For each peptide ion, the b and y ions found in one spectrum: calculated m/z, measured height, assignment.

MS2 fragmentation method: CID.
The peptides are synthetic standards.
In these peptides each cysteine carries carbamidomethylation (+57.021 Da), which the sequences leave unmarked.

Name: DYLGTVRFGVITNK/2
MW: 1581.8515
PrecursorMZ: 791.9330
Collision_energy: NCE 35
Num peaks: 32
261.156 4 y2+
279.098 4 b2+
362.203 16 y3+
392.182 2 b3+
449.203 1 b4+
475.287 10 y4+
476.748 2 b8++
505.259 2 b9++
550.251 2 b5+
554.793 1 b10++
567.835 4 y10++
574.356 2 y5+
596.346 15 y11++
611.335 2 b11++
631.377 8 y6+
652.888 24 y12++
661.859 2 b12++
718.880 2 b13++
734.420 100 y13++
778.446 9 y7+
805.420 10 b7+
934.547 11 y8+
952.489 6 b8+
1009.510 8 b9+
1033.615 10 y9+
1108.579 30 b10+
1134.663 4 y10+
1191.684 16 y11+
1221.663 47 b11+
1304.769 6 y12+
1322.710 17 b12+
1436.753 10 b13+

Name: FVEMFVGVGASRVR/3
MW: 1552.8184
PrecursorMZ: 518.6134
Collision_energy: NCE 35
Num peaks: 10
247.144 10 b2+
376.187 3 b3+
401.238 4 y8++
450.772 5 y9++
507.227 2 b4+
524.307 5 y10++
589.827 13 y11++
645.379 6 y6+
654.296 100 b5+
703.882 8 y13++

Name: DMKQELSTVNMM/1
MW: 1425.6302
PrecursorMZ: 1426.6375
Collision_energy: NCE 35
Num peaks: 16
494.210 3 y4+
503.228 7 b4+
595.258 3 y5+
632.271 11 b5+
682.290 3 y6+
745.355 33 b6+
795.374 5 y7+
832.387 23 b7+
924.417 5 y8+
933.435 15 b8+
1032.503 100 b9+
1052.475 12 y9+
1146.546 52 b10+
1180.570 22 y10+
1277.586 95 b11+
1311.611 74 y11+

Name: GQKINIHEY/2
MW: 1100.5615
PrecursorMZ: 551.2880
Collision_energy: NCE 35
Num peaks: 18
182.081 3 y1+
186.087 7 b2+
311.124 5 y2+
314.182 6 b3+
396.230 21 b7++
427.266 22 b4+
448.183 35 y3+
458.748 51 y7++
460.751 100 b8++
522.777 1 y8++
541.309 8 b5+
561.267 5 y4+
654.393 23 b6+
675.310 36 y5+
788.394 50 y6+
791.452 39 b7+
916.489 29 y7+
920.495 2 b8+

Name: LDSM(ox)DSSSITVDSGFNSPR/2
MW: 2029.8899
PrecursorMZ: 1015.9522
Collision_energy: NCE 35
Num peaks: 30
359.204 5 y3+
473.247 6 y4+
578.213 5 b5+
620.315 5 y5+
665.245 2 b6+
677.337 12 y6+
683.833 1 y13++
752.277 3 b7+
764.369 28 y7+
784.863 4 y15++
839.309 4 b8+
879.396 67 y8+
901.897 9 y17++
952.393 22 b9+
959.410 2 y18++
978.464 27 y9+
1053.440 4 b10+
1079.512 100 y10+
1152.509 12 b11+
1192.596 18 y11+
1267.536 12 b12+
1279.628 16 y12+
1354.568 4 b13+
1366.660 10 y13+
1411.589 2 b14+
1453.692 14 y14+
1558.658 2 b15+
1568.719 7 y15+
1672.701 4 b16+
1759.733 6 b17+

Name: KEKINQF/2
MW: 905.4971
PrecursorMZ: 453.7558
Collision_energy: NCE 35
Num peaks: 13
166.086 29 y1+
258.145 7 b2+
294.145 14 y2+
307.187 7 b5++
371.216 71 b6++
386.240 21 b3+
408.188 21 y3+
499.324 21 b4+
521.272 7 y4+
613.367 29 b5+
649.367 43 y5+
741.425 21 b6+
778.409 100 y6+

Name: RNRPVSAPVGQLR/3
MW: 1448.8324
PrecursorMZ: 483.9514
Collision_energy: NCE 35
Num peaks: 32
175.119 26 y1+
214.130 14 b3++
262.656 2 b4++
271.151 12 b2+
286.679 7 y5++
288.203 10 y2+
312.190 5 b5++
335.206 48 y6++
355.706 24 b6++
370.724 19 y7++
391.225 57 b7++
414.240 2 y8++
416.262 10 y3+
427.252 36 b3+
439.751 24 b8++
463.775 26 y9++
473.283 95 y4+
489.286 17 b9++
512.301 7 y10++
517.796 17 b10++
524.305 5 b4+
572.352 26 y5+
581.826 71 b11++
590.352 19 y11++
623.374 2 b5+
638.368 64 b12++
647.373 52 y12++
669.404 100 y6+
740.441 21 y7+
781.443 2 b7+
827.473 14 y8+
1023.595 14 y10+

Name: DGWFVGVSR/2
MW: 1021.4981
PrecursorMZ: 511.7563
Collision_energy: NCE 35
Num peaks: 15
175.119 3 y1+
262.151 24 y2+
359.135 69 b3+
361.219 9 y3+
418.241 92 y4+
425.732 22 y7++
454.243 2 y8++
506.203 4 b4+
517.309 30 y5+
605.272 53 b5+
662.293 6 b6+
664.378 100 y6+
761.362 18 b7+
848.394 3 b8+
850.457 2 y7+